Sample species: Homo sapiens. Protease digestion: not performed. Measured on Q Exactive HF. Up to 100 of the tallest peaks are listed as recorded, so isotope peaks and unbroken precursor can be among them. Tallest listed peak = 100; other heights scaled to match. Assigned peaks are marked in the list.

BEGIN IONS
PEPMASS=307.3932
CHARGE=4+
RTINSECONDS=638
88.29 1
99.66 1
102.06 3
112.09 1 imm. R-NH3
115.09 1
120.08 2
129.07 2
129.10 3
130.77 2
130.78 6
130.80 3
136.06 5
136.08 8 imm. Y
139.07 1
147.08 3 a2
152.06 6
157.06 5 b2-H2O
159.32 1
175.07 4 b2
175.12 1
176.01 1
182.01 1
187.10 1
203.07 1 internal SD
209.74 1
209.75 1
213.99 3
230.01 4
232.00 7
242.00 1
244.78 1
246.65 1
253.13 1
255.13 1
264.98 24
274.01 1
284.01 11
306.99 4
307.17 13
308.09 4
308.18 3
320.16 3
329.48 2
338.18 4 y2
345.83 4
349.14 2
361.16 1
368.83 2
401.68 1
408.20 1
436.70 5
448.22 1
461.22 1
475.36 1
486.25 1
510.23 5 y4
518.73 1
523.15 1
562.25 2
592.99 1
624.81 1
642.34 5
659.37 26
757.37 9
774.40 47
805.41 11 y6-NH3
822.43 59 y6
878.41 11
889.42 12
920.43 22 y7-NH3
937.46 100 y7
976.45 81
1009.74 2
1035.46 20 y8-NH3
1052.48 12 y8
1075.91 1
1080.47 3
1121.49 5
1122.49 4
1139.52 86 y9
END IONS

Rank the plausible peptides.
#1 SSDDRRGDRY [0.99]

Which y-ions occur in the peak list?
y2, y4, y6, y7, y8 and y9.